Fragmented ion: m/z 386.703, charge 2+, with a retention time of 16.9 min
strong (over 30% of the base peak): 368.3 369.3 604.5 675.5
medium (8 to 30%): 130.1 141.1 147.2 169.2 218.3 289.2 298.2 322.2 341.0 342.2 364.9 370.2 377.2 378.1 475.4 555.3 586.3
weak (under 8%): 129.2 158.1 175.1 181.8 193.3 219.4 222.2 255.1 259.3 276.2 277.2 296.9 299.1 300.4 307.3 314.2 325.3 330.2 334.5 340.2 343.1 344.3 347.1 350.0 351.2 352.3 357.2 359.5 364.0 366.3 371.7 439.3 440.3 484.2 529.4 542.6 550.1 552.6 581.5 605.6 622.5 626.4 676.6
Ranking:
* PAEWAAK, probability 99%
Chemical formula: C36H53N9O10
Cleavages seen: 6 of 6
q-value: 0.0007
Precursor neutral mass: 771.391 Da
Order not fixed by the main ion series: none
Peak labels: 129.2 is y1-H2O, 130.1 is y1-NH3, 141.1 is a2, 147.2 is y1, 169.2 is b2, 218.3 is y2, 289.2 is y3, 298.2 is b3, 475.4 is y4, 484.2 is b4, 555.3 is b5, 586.3 is y5-H2O, 604.5 is y5, 605.6 is y5 isotope, 626.4 is b6, 675.5 is y6, 676.6 is y6 isotope

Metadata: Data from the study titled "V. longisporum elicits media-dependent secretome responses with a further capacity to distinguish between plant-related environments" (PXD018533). The sample material stems from Verticillium longisporum. The study compares the secreted proteins (exoproteome) of the vascular plant pathogen Verticillium longisporum grown in different media, including non-plant media, pectin-rich simulated xylem medium and xylem sap extracted from Brassica napus. Pre-grown mycelium was shifted into each medium for four days, and supernatant proteins were analysed by gel-based label-free LC-MS/MS. Enzymatic digestion was performed using trypsin. Fragmentation: CID; instrument: LTQ Orbitrap Velos. Fragment m/z values are accurate only to about 0.5.